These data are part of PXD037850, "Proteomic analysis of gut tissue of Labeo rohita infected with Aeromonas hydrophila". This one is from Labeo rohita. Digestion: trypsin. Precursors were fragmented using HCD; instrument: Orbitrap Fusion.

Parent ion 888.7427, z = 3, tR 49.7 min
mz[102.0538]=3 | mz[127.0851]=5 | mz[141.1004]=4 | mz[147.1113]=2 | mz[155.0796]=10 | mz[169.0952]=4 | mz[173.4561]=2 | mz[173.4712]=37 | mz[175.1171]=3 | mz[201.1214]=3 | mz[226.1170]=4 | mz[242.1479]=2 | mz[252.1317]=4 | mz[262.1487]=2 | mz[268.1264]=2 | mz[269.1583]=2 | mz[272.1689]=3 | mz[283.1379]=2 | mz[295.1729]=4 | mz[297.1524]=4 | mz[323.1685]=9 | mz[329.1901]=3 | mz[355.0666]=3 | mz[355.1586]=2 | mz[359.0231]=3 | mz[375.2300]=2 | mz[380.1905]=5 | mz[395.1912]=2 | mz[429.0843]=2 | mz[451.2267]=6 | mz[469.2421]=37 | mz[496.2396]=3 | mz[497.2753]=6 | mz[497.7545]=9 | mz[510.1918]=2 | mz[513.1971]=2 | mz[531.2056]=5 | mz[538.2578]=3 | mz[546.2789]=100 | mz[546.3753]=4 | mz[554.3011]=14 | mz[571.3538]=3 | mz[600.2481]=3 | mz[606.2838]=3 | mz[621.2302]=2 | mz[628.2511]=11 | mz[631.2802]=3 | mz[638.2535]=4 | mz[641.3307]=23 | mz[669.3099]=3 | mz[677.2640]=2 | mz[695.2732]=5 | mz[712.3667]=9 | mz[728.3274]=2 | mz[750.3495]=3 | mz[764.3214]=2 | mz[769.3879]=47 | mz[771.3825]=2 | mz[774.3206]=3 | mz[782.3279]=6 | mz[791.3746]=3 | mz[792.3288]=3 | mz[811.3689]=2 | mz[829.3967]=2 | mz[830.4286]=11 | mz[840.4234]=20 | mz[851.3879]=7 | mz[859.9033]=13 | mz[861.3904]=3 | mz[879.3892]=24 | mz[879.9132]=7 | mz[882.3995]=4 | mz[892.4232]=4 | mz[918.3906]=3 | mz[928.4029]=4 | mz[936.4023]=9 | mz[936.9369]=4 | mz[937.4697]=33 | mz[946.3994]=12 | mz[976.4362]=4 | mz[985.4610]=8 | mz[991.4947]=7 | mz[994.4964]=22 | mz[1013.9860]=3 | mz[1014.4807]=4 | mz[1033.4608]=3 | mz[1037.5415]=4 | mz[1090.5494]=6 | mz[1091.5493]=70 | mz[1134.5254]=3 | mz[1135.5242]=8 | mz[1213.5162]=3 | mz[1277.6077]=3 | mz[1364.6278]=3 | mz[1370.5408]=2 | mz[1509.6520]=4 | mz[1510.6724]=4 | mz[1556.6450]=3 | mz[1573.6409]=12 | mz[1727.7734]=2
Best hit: GFTGM[+15.9949]QGPPGPP[+15.9949]GSSGEPGPAGASGPAGPR
ID confidence: 70%
Could also be: none
Annotation: y13²⁺ = 546.28, y13 = 1091.55, y9 = 769.39, y11²⁺ = 469.24, y11 = 937.47, y7 = 641.33, y12 = 994.50, y10 = 840.42, y6 = 554.30, y20²⁺ = 859.90, b10 = 946.40, b17 = 1573.64, internal GP = 155.08, y12²⁺ = 497.75, y8 = 712.37, internal PGPA = 323.17, y23²⁺ = 985.46, y20-NH3²⁺ = 851.39, internal PGPAGA = 451.23, y5 = 497.28, internal QGPP = 380.19, internal GP-CO = 127.09, b7 = 695.27, internal PA-CO = 141.10, b10-CH4SO = 882.40, internal GPP = 252.13, b17-CH4SO = 1509.65, y22²⁺ = 936.94, internal GPA = 226.12, b6 = 638.25, internal PA = 169.10, internal PAGA = 297.15, y2 = 272.17, b8-H2O = 774.32, y15 = 1277.61, b8 = 792.33, y1 = 175.12, b13 = 1213.52, b7-CH4SO = 631.28, E immonium = 102.05, y3 = 329.19, y19²⁺ = 811.37, b7-H2O = 677.26, b5 = 510.19, b8-CH4SO = 728.33, internal GPP[+15.9949] = 268.13, internal QGP = 283.14, b6-NH3 = 621.23, internal PP[+15.9949]GS = 355.16